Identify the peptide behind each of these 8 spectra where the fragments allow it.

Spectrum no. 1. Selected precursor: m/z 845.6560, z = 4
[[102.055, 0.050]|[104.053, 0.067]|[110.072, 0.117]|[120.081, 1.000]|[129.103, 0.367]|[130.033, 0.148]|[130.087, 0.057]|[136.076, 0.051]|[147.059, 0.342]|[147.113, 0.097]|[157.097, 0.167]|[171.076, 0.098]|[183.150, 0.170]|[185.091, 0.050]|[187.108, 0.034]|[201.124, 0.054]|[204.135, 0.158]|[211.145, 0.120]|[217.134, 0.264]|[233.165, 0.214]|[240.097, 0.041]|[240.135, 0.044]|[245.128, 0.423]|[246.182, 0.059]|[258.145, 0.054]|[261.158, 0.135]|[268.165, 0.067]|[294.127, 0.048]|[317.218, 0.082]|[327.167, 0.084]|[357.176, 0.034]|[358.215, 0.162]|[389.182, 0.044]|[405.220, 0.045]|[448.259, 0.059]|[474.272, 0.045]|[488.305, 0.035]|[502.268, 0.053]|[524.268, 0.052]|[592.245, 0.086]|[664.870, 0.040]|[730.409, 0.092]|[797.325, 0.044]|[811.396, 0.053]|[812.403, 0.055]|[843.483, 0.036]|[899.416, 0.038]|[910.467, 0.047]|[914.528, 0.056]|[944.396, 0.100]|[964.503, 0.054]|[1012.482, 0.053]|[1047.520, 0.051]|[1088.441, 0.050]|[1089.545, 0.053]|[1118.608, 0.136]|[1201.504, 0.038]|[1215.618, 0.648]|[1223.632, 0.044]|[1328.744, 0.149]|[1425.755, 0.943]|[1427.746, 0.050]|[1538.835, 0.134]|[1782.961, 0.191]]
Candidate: GVTSPETTFSTC(+71.04)FGSPFLPLPAHVYAEMLGK and an aluminium ion in place of three protons (+23.958 Da), position not fixed by the fragments (confidence 40%)
Measured neutral mass: 3378.595 Da
Identified fragments:
[[102.055, 0.050] "imm. E"|[104.053, 0.067] "imm. M"|[110.072, 0.117] "imm. H"|[120.081, 1.000] "imm. F"|[129.103, 0.367] "a(2)"|[130.033, 0.148] "?"|[130.087, 0.057] "y(1)-NH3"|[136.076, 0.051] "imm. Y"|[147.059, 0.342] "?"|[147.113, 0.097] "y(1)"|[157.097, 0.167] "b(2)"|[171.076, 0.098] "?"|[183.150, 0.170] "LP-CO internal"|[185.091, 0.050] "SP internal"|[187.108, 0.034] "y(2)-NH3"|[201.124, 0.054] "VT internal"|[204.135, 0.158] "y(2)"|[211.145, 0.120] "LP internal"|[217.134, 0.264] "PF-CO internal"|[233.165, 0.214] "FL-CO internal"|[240.097, 0.041] "?"|[240.135, 0.044] "b(3)-H2O"|[245.128, 0.423] "PF internal"|[246.182, 0.059] "?"|[258.145, 0.054] "b(3)"|[261.158, 0.135] "FL internal"|[268.165, 0.067] "?"|[294.127, 0.048] "?"|[317.218, 0.082] "y(3)"|[327.167, 0.084] "b(4)-H2O"|[357.176, 0.034] "?"|[358.215, 0.162] "PFL internal"|[389.182, 0.044] "FGSP internal"|[405.220, 0.045] "?"|[448.259, 0.059] "y(4)"|[474.272, 0.045] "?"|[488.305, 0.035] "?"|[502.268, 0.053] "?"|[524.268, 0.052] "y(9)++"|[592.245, 0.086] "?"|[664.870, 0.040] "?"|[730.409, 0.092] "?"|[797.325, 0.044] "b(8)"|[811.396, 0.053] "y(7)"|[812.403, 0.055] "y(7) 13C"|[843.483, 0.036] "?"|[899.416, 0.038] "?"|[910.467, 0.047] "y(8)"|[914.528, 0.056] "?"|[944.396, 0.100] "b(9)"|[964.503, 0.054] "?"|[1012.482, 0.053] "y(27)+++"|[1047.520, 0.051] "y(9)"|[1088.441, 0.050] "?"|[1089.545, 0.053] "?"|[1118.608, 0.136] "?"|[1201.504, 0.038] "?"|[1215.618, 0.648] "y(11)"|[1223.632, 0.044] "?"|[1328.744, 0.149] "?"|[1425.755, 0.943] "y(13)"|[1427.746, 0.050] "?"|[1538.835, 0.134] "y(14)"|[1782.961, 0.191] "y(16)"]

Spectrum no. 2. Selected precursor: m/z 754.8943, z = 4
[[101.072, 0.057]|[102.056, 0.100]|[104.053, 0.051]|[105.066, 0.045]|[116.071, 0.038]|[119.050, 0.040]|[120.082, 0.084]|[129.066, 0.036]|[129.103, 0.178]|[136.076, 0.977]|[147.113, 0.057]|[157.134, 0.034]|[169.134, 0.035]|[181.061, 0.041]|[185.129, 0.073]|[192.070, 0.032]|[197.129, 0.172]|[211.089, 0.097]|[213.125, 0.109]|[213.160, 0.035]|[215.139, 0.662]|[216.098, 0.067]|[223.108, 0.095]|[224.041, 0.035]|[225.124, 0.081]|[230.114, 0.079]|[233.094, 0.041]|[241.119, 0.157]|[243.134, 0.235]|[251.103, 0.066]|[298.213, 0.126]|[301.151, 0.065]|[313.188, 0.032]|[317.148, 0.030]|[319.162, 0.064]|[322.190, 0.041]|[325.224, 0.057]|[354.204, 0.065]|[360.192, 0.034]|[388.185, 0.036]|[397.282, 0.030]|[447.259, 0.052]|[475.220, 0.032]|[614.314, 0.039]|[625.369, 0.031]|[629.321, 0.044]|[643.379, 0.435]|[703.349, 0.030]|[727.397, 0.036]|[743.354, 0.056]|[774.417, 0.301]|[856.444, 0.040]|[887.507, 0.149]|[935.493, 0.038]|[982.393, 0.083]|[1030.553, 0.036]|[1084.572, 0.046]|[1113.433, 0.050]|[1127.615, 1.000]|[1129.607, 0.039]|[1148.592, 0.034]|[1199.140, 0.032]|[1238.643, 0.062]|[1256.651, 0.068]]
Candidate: ELYSQTQAILNKEEIEPE(+14.02)IMPVKGDK (confidence 40%)
Measured neutral mass: 3015.548 Da
Identified fragments:
[[101.072, 0.057] "imm. Q"|[102.056, 0.100] "a(1)"|[104.053, 0.051] "imm. M"|[105.066, 0.045] "?"|[116.071, 0.038] "?"|[119.050, 0.040] "?"|[120.082, 0.084] "?"|[129.066, 0.036] "?"|[129.103, 0.178] "y(1)-H2O"|[136.076, 0.977] "imm. Y"|[147.113, 0.057] "y(1)"|[157.134, 0.034] "AI-CO internal"|[169.134, 0.035] "PV-CO internal"|[181.061, 0.041] "?"|[185.129, 0.073] "AI internal"|[192.070, 0.032] "?"|[197.129, 0.172] "PV internal"|[211.089, 0.097] "?"|[213.125, 0.109] "PE(+14.02)-CO internal"|[213.160, 0.035] "?"|[215.139, 0.662] "a(2)"|[216.098, 0.067] "SQ internal"|[223.108, 0.095] "YS-CO internal"|[224.041, 0.035] "?"|[225.124, 0.081] "b(2)-H2O"|[230.114, 0.079] "QT internal"|[233.094, 0.041] "YS-H2O internal"|[241.119, 0.157] "PE(+14.02) internal"|[243.134, 0.235] "b(2)"|[251.103, 0.066] "YS internal"|[298.213, 0.126] "AIL internal"|[301.151, 0.065] "y(3)-H2O"|[313.188, 0.032] "y(6)-H2O++"|[317.148, 0.030] "SQT internal"|[319.162, 0.064] "y(3)"|[322.190, 0.041] "y(6)++"|[325.224, 0.057] "PVK internal"|[354.204, 0.065] "PE(+14.02)I internal"|[360.192, 0.034] "?"|[388.185, 0.036] "b(3)-H2O"|[397.282, 0.030] "?"|[447.259, 0.052] "y(4)"|[475.220, 0.032] "b(4)-H2O"|[614.314, 0.039] "?"|[625.369, 0.031] "y(6)-H2O"|[629.321, 0.044] "?"|[643.379, 0.435] "y(6)"|[703.349, 0.030] "?"|[727.397, 0.036] "?"|[743.354, 0.056] "?"|[774.417, 0.301] "y(7)"|[856.444, 0.040] "?"|[887.507, 0.149] "y(8)"|[935.493, 0.038] "y(16)++"|[982.393, 0.083] "?"|[1030.553, 0.036] "y(9)"|[1084.572, 0.046] "?"|[1113.433, 0.050] "?"|[1127.615, 1.000] "y(10)"|[1129.607, 0.039] "b(10)-H2O"|[1148.592, 0.034] "?"|[1199.140, 0.032] "?"|[1238.643, 0.062] "y(11)-H2O"|[1256.651, 0.068] "y(11)"]

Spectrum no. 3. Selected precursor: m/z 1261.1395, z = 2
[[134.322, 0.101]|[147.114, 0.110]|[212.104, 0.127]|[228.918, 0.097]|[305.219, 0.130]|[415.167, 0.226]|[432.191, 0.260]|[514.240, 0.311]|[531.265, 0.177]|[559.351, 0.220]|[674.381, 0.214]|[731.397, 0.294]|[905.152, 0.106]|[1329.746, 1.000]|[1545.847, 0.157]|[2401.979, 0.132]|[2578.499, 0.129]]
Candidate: QTMAVISDMSQPLGFAIGN(+0.98)ALEVK (confidence 90%)
Chemical formula: C110H181N27O36S2; Bond coverage: 7 of 23; Source protein: Pyrimidine-nucleoside phosphorylase (pdp, P39142); Location: 231-254; Measured neutral mass: 2520.264 Da
Identified fragments:
[[134.322, 0.101] "?"|[147.114, 0.110] "y(1)"|[212.104, 0.127] "b(2)-H2O"|[228.918, 0.097] "?"|[305.219, 0.130] "?"|[415.167, 0.226] "b(4)-NH3"|[432.191, 0.260] "b(4)"|[514.240, 0.311] "b(5)-NH3"|[531.265, 0.177] "b(5)"|[559.351, 0.220] "y(5)"|[674.381, 0.214] "y(6)"|[731.397, 0.294] "y(7)"|[905.152, 0.106] "?"|[1329.746, 1.000] "y(13)"|[1545.847, 0.157] "?"|[2401.979, 0.132] "?"|[2578.499, 0.129] "?"]

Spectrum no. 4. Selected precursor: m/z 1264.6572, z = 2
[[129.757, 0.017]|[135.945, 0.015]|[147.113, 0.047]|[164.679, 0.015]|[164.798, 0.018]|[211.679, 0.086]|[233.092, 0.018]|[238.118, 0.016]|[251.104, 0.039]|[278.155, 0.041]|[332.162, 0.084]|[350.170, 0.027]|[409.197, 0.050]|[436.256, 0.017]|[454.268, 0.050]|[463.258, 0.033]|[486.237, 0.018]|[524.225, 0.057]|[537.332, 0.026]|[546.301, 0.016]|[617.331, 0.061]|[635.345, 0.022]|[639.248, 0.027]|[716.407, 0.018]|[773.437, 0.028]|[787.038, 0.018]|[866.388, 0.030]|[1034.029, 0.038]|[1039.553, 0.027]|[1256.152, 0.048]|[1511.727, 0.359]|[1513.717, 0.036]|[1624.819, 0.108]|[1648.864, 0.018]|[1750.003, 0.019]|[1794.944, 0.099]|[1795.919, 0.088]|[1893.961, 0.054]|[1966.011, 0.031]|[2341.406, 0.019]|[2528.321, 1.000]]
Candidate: no reliable match
Measured neutral mass: 2527.300 Da

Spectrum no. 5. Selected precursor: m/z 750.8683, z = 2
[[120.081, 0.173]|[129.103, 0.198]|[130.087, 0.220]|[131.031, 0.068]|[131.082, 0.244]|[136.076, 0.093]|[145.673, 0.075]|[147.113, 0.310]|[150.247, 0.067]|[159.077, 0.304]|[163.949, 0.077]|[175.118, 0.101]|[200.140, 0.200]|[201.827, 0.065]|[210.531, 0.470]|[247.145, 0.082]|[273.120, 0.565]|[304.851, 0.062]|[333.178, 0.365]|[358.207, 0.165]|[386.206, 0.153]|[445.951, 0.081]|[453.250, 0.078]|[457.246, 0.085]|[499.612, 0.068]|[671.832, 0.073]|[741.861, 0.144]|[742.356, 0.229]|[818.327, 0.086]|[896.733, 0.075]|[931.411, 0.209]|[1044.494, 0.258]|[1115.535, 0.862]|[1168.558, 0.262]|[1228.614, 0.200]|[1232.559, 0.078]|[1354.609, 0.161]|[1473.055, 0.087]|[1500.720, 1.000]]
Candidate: SANIALINYADGEK with a sodium ion in place of a proton (+21.982 Da) (unlocalised) (confidence 90%)
Source protein: Large ribosomal subunit protein uL2 (rplB, P42919); Location: 88-101; Measured neutral mass: 1499.722 Da
Identified fragments:
[[120.081, 0.173] "?"|[129.103, 0.198] "y(1)-H2O"|[130.087, 0.220] "y(1)-NH3"|[131.031, 0.068] "?"|[131.082, 0.244] "a(2)"|[136.076, 0.093] "imm. Y"|[145.673, 0.075] "?"|[147.113, 0.310] "y(1)"|[150.247, 0.067] "?"|[159.077, 0.304] "b(2)"|[163.949, 0.077] "?"|[175.118, 0.101] "?"|[200.140, 0.200] "?"|[201.827, 0.065] "?"|[210.531, 0.470] "?"|[247.145, 0.082] "?"|[273.120, 0.565] "b(3)"|[304.851, 0.062] "?"|[333.178, 0.365] "y(3)"|[358.207, 0.165] "a(4)"|[386.206, 0.153] "b(4)"|[445.951, 0.081] "?"|[453.250, 0.078] "?"|[457.246, 0.085] "b(5)"|[499.612, 0.068] "?"|[671.832, 0.073] "y(12)++"|[741.861, 0.144] "parent-H2O++"|[742.356, 0.229] "parent-NH3++"|[818.327, 0.086] "y(7)"|[896.733, 0.075] "?"|[931.411, 0.209] "y(8)"|[1044.494, 0.258] "y(9)"|[1115.535, 0.862] "y(10)"|[1168.558, 0.262] "b(11)"|[1228.614, 0.200] "y(11)"|[1232.559, 0.078] "?"|[1354.609, 0.161] "b(13)"|[1473.055, 0.087] "?"|[1500.720, 1.000] "parent"]

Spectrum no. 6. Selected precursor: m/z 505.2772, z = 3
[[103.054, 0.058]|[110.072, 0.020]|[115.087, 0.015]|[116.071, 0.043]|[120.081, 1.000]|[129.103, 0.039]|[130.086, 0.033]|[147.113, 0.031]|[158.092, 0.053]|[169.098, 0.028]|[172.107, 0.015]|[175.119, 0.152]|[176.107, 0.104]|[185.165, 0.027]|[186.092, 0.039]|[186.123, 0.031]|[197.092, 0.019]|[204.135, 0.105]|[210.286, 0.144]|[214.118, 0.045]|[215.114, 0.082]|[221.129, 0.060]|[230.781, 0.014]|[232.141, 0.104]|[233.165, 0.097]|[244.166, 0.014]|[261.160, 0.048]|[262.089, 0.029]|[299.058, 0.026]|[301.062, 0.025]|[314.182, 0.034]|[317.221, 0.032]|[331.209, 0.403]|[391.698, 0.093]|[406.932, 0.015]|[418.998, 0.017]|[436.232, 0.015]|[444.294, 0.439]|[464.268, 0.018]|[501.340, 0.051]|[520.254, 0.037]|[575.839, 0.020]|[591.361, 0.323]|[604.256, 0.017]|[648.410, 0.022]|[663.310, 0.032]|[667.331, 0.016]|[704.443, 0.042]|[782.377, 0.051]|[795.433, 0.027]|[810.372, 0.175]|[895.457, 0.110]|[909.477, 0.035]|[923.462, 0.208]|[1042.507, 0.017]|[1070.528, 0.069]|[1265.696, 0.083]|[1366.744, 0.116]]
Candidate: FTDRFE(+14.02)LFIVGR (confidence 85%)
Chemical formula: C72H108N18O18; Bond coverage: 10 of 11; Source protein: Lysine--tRNA ligase (lysS, P37477); Location: 405-416; Measured neutral mass: 1512.810 Da
Identified fragments:
[[103.054, 0.058] "?"|[110.072, 0.020] "?"|[115.087, 0.015] "?"|[116.071, 0.043] "?"|[120.081, 1.000] "imm. F"|[129.103, 0.039] "?"|[130.086, 0.033] "?"|[147.113, 0.031] "?"|[158.092, 0.053] "y(1)-NH3"|[169.098, 0.028] "?"|[172.107, 0.015] "?"|[175.119, 0.152] "y(1)"|[176.107, 0.104] "?"|[185.165, 0.027] "?"|[186.092, 0.039] "?"|[186.123, 0.031] "?"|[197.092, 0.019] "?"|[204.135, 0.105] "?"|[210.286, 0.144] "?"|[214.118, 0.045] "?"|[215.114, 0.082] "y(2)-NH3"|[221.129, 0.060] "a(2)"|[230.781, 0.014] "?"|[232.141, 0.104] "y(2)"|[233.165, 0.097] "LF-CO internal"|[244.166, 0.014] "?"|[261.160, 0.048] "LF internal"|[262.089, 0.029] "?"|[299.058, 0.026] "?"|[301.062, 0.025] "?"|[314.182, 0.034] "y(3)-NH3"|[317.221, 0.032] "?"|[331.209, 0.403] "y(3)"|[391.698, 0.093] "?"|[406.932, 0.015] "?"|[418.998, 0.017] "?"|[436.232, 0.015] "?"|[444.294, 0.439] "y(4)"|[464.268, 0.018] "?"|[501.340, 0.051] "?"|[520.254, 0.037] "b(4)"|[575.839, 0.020] "y(9)++"|[591.361, 0.323] "y(5)"|[604.256, 0.017] "?"|[648.410, 0.022] "?"|[663.310, 0.032] "?"|[667.331, 0.016] "?"|[704.443, 0.042] "y(6)"|[782.377, 0.051] "?"|[795.433, 0.027] "?"|[810.372, 0.175] "b(6)"|[895.457, 0.110] "?"|[909.477, 0.035] "?"|[923.462, 0.208] "b(7)"|[1042.507, 0.017] "?"|[1070.528, 0.069] "b(8)"|[1265.696, 0.083] "y(10)"|[1366.744, 0.116] "y(11)"]

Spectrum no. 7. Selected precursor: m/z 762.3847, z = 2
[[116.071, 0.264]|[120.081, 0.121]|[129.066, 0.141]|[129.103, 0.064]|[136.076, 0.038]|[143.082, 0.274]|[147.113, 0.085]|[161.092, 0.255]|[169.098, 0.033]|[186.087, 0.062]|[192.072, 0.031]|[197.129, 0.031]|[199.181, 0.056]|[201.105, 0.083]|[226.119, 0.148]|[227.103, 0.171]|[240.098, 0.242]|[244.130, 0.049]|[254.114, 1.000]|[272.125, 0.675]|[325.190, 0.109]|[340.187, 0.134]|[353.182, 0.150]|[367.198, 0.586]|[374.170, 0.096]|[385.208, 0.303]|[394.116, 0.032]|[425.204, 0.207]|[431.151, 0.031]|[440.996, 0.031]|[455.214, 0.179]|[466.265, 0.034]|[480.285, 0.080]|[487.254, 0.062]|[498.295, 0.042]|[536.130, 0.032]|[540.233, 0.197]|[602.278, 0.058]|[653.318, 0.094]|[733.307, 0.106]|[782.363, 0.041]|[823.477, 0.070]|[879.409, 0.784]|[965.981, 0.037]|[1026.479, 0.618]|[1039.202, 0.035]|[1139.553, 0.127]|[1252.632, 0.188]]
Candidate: E(+14.02)QLIFPEIDYDK (confidence 90%)
Chemical formula: C71H106N14O23; Bond coverage: 9 of 11; Source protein: Large ribosomal subunit protein uL5 (rplE, P12877); Location: 134-145; Measured neutral mass: 1522.755 Da
Identified fragments:
[[116.071, 0.264] "a(1)"|[120.081, 0.121] "imm. F"|[129.066, 0.141] "?"|[129.103, 0.064] "y(1)-H2O"|[136.076, 0.038] "imm. Y"|[143.082, 0.274] "?"|[147.113, 0.085] "y(1)"|[161.092, 0.255] "?"|[169.098, 0.033] "?"|[186.087, 0.062] "?"|[192.072, 0.031] "?"|[197.129, 0.031] "?"|[199.181, 0.056] "?"|[201.105, 0.083] "?"|[226.119, 0.148] "?"|[227.103, 0.171] "PE internal"|[240.098, 0.242] "?"|[244.130, 0.049] "a(2)"|[254.114, 1.000] "b(2)-H2O"|[272.125, 0.675] "b(2)"|[325.190, 0.109] "?"|[340.187, 0.134] "PEI internal"|[353.182, 0.150] "?"|[367.198, 0.586] "b(3)-H2O"|[374.170, 0.096] "FPE internal"|[385.208, 0.303] "b(3)"|[394.116, 0.032] "?"|[425.204, 0.207] "y(3)"|[431.151, 0.031] "?"|[440.996, 0.031] "?"|[455.214, 0.179] "PEID internal"|[466.265, 0.034] "?"|[480.285, 0.080] "b(4)-H2O"|[487.254, 0.062] "IFPE internal"|[498.295, 0.042] "b(4)"|[536.130, 0.032] "?"|[540.233, 0.197] "y(4)"|[602.278, 0.058] "?"|[653.318, 0.094] "y(5)"|[733.307, 0.106] "PEIDYD internal"|[782.363, 0.041] "y(6)"|[823.477, 0.070] "?"|[879.409, 0.784] "y(7)"|[965.981, 0.037] "?"|[1026.479, 0.618] "y(8)"|[1039.202, 0.035] "?"|[1139.553, 0.127] "y(9)"|[1252.632, 0.188] "y(10)"]

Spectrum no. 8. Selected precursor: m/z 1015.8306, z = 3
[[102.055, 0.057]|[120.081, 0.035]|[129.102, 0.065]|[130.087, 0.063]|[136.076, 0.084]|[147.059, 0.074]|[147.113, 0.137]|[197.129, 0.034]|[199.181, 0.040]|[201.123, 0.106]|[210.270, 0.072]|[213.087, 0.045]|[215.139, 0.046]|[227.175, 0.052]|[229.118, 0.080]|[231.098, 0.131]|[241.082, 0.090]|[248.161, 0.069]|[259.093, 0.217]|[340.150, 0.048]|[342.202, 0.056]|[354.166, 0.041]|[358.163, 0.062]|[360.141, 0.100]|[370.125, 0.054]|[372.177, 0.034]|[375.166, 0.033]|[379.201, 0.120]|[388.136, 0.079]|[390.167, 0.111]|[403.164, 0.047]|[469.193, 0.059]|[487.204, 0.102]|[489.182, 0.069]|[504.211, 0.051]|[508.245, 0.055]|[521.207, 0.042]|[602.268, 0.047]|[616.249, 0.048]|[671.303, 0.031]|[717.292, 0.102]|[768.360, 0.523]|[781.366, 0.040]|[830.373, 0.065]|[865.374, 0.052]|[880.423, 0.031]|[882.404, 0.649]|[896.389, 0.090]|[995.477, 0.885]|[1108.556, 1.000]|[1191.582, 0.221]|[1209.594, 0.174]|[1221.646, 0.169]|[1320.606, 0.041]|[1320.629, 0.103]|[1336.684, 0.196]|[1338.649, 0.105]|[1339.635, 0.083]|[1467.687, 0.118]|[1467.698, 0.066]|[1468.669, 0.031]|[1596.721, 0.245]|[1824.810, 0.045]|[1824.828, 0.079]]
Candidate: DLC[+71.0371]LQHDVLTEEELDIILNPYEMTK (confidence 90%)
Source protein: Aspartate ammonia-lyase (ansB, P26899); Location: 440-464; Measured neutral mass: 3044.470 Da
Identified fragments:
[[102.055, 0.057] "imm. E"|[120.081, 0.035] "?"|[129.102, 0.065] "y(1)-H2O"|[130.087, 0.063] "y(1)-NH3"|[136.076, 0.084] "imm. Y"|[147.059, 0.074] "?"|[147.113, 0.137] "y(1)"|[197.129, 0.034] "LT-H2O internal"|[199.181, 0.040] "II-CO internal"|[201.123, 0.106] "a(2)"|[210.270, 0.072] "?"|[213.087, 0.045] "TE-H2O internal"|[215.139, 0.046] "LT internal"|[227.175, 0.052] "II internal"|[229.118, 0.080] "b(2)"|[231.098, 0.131] "TE internal"|[241.082, 0.090] "EE-H2O internal"|[248.161, 0.069] "y(2)"|[259.093, 0.217] "EE internal"|[340.150, 0.048] "ELD-H2O internal"|[342.202, 0.056] "LDI internal"|[354.166, 0.041] "EEL-H2O internal"|[358.163, 0.062] "ELD internal"|[360.141, 0.100] "TEE internal"|[370.125, 0.054] "EEE-H2O internal"|[372.177, 0.034] "EEL internal"|[375.166, 0.033] "a(3)"|[379.201, 0.120] "y(3)"|[388.136, 0.079] "EEE internal"|[390.167, 0.111] "PYE internal"|[403.164, 0.047] "b(3)"|[469.193, 0.059] "?"|[487.204, 0.102] "EELD internal"|[489.182, 0.069] "TEEE internal"|[504.211, 0.051] "NPYE internal"|[508.245, 0.055] "y(4)"|[521.207, 0.042] "PYEM internal"|[602.268, 0.047] "?"|[616.249, 0.048] "?"|[671.303, 0.031] "y(5)"|[717.292, 0.102] "?"|[768.360, 0.523] "y(6)"|[781.366, 0.040] "b(6)"|[830.373, 0.065] "?"|[865.374, 0.052] "y(7)-NH3"|[880.423, 0.031] "?"|[882.404, 0.649] "y(7)"|[896.389, 0.090] "b(7)"|[995.477, 0.885] "?"|[1108.556, 1.000] "b(9)"|[1191.582, 0.221] "b(10)-H2O"|[1209.594, 0.174] "b(10)"|[1221.646, 0.169] "y(10)"|[1320.606, 0.041] "?"|[1320.629, 0.103] "b(11)-H2O"|[1336.684, 0.196] "y(11)"|[1338.649, 0.105] "b(11)"|[1339.635, 0.083] "?"|[1467.687, 0.118] "b(12)"|[1467.698, 0.066] "?"|[1468.669, 0.031] "?"|[1596.721, 0.245] "b(13)"|[1824.810, 0.045] "?"|[1824.828, 0.079] "b(15)"]

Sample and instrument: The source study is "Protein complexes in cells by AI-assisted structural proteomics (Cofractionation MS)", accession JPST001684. The origin of the sample is Bacillus subtilis subsp. subtilis str. 168. Digestion enzyme: trypsin. What were the spectra measured on? Q Exactive.